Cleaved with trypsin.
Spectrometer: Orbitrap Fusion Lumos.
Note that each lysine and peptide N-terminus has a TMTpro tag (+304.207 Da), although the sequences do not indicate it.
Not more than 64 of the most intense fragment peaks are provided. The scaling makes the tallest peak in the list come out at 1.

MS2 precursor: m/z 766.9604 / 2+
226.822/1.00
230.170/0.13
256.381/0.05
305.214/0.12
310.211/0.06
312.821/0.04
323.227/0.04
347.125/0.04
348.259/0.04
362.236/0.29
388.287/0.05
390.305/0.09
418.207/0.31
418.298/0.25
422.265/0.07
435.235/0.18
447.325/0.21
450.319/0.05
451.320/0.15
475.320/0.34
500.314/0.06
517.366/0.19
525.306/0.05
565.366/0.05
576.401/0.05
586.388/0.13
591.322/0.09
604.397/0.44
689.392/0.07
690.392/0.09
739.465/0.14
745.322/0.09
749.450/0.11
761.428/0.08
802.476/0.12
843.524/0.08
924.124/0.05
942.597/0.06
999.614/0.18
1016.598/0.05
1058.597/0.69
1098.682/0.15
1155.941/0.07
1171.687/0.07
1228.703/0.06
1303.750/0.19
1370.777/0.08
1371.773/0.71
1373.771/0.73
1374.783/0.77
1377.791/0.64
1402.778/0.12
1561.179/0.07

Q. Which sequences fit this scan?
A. GLPSLAVGVPYR
Posterior probability: 99%

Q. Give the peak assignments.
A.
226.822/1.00 [?]
230.170/0.13 [?]
256.381/0.05 [?]
305.214/0.12 [intact tag]
310.211/0.06 [?]
312.821/0.04 [?]
323.227/0.04 [?]
347.125/0.04 [?]
348.259/0.04 [?]
362.236/0.29 [b1]
388.287/0.05 [?]
390.305/0.09 [?]
418.207/0.31 [y3-NH3]
418.298/0.25 [?]
422.265/0.07 [?]
435.235/0.18 [y3]
447.325/0.21 [a2]
450.319/0.05 [?]
451.320/0.15 [?]
475.320/0.34 [b2]
500.314/0.06 [?]
517.366/0.19 [?]
525.306/0.05 [internal PSLAVG]
565.366/0.05 [?]
576.401/0.05 [?]
586.388/0.13 [?]
591.322/0.09 [y5]
604.397/0.44 [?]
689.392/0.07 [?]
690.392/0.09 [y6]
739.465/0.14 [?]
745.322/0.09 [?]
749.450/0.11 [?]
761.428/0.08 [y7]
802.476/0.12 [?]
843.524/0.08 [b6]
924.124/0.05 [?]
942.597/0.06 [b7]
999.614/0.18 [b8]
1016.598/0.05 [?]
1058.597/0.69 [y10]
1098.682/0.15 [b9]
1155.941/0.07 [?]
1171.687/0.07 [y11]
1228.703/0.06 [?]
1303.750/0.19 [?]
1370.777/0.08 [?]
1371.773/0.71 [?]
1373.771/0.73 [?]
1374.783/0.77 [?]
1377.791/0.64 [?]
1402.778/0.12 [?]
1561.179/0.07 [?]

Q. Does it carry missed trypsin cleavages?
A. It has none.

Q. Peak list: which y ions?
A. y3, y5, y6, y7, y10 and y11.

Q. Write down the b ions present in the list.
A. b1, b2, b6, b7, b8 and b9.

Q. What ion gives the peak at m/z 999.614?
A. The m/z 999.614 peak is b8, meaning the first 8 residues (GLPSLAVG), charge 1+.